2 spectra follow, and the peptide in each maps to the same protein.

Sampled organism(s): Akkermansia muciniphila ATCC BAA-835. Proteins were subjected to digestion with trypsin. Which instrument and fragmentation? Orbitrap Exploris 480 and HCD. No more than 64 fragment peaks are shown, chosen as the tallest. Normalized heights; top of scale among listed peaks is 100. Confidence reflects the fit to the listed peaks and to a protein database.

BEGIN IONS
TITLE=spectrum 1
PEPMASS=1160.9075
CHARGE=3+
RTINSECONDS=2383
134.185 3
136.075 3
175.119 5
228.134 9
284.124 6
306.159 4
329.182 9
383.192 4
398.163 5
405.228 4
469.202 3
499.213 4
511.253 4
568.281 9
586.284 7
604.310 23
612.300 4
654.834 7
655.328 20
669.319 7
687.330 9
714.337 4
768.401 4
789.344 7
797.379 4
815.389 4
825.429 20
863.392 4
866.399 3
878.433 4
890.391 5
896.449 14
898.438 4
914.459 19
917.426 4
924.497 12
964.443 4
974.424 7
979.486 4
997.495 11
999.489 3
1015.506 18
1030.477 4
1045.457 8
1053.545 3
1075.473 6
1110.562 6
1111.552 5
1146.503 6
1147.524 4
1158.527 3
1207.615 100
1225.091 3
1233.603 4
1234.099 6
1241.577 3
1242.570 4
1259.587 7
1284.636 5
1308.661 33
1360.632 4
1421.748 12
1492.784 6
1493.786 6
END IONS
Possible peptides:
  VQTPSGGSTVTPNGEIYDGQALTPGEVGISYVMR, probability 99%
Fragment ions: y_11 (1207.615) | y_12 (1308.661) | y_11++ (604.310) | y_5 (655.328) | y_7 (825.429) | b_10 (914.459) | b_11 (1015.506) | b_10-H2O (896.449) | y_13 (1421.748) | y_8 (924.497) | b_11-H2O (997.495) | b_2 (228.134) | b_3 (329.182) | y_12++ (654.834) | y_10 (1110.562) | internal PGE (284.124) | y_23++ 13C (1234.099) | y_14 13C (1493.786) | y_14 (1492.784) | y_1 (175.119) | y_2 (306.159) | b_9-H2O (797.379) | b_9 (815.389) | y_3 (405.228) | internal PNGEI (511.253) | internal PGEV (383.192) | b_8 (714.337) | y_6 (768.401) | y_23++ (1233.603) | immonium Y (136.075) | y_23-NH3++ (1225.091) | y_9 (1053.545)

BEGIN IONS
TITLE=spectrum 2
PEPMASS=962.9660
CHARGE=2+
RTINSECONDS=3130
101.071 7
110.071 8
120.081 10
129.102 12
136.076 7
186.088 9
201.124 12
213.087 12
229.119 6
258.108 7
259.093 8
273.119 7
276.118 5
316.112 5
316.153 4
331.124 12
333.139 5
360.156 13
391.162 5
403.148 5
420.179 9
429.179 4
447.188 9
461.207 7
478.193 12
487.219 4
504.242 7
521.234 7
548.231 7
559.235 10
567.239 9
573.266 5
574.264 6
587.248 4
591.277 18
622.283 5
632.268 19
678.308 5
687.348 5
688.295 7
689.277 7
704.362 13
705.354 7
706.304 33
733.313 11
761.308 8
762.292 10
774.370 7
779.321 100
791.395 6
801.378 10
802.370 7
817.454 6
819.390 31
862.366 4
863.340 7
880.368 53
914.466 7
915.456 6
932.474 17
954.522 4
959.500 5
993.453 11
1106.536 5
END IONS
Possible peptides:
  DISDQFLILTPDFSGQE, probability 99%
Fragment ions: y_7 (779.321) | y_8 (880.368) | b_6 (706.304) | b_7 (819.390) | internal PDFSGQ (632.268) | b_8 (932.474) | internal PDF (360.156) | internal SDQ (331.124) | internal SDQF (478.193) | a_2 (201.124) | internal PD (213.087) | y_9 (993.453) | y_7-NH3 (762.292) | b_5 (559.235) | immonium F (120.081) | b_7-H2O (801.378) | internal GQ (186.088) | internal PDFS (447.188) | y_5 (567.239) | y_2-NH3 (259.093) | y_7-H2O (761.308) | b_7-NH3 (802.370) | y_2-H2O (258.108) | internal DQFL (504.242) | b_6-H2O (688.295) | y_8-NH3 (863.340) | immonium Q (101.071) | internal SGQ (273.119) | b_6-NH3 (689.277) | b_8-H2O (914.466) | b_2 (229.119) | a_7 (791.395) | y_10 (1106.536) | y_3 (333.139) | y_2 (276.118) | y_3-NH3 (316.112) | a_6 (678.308) | y_4-NH3 (403.148) | internal DQF (391.162) | y_8-H2O (862.366) | b_3 (316.153)

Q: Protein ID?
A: Prepilin-type N-terminal cleavage/methylation domain-containing protein (Amuc_0394, B2UNC1).

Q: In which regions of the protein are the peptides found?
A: VQTPSGGSTVTPNGEIYDGQALTPGEVGISYVMR (121-154), DISDQFLILTPDFSGQE (236-252).

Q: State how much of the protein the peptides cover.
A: 51/252 residues (20%).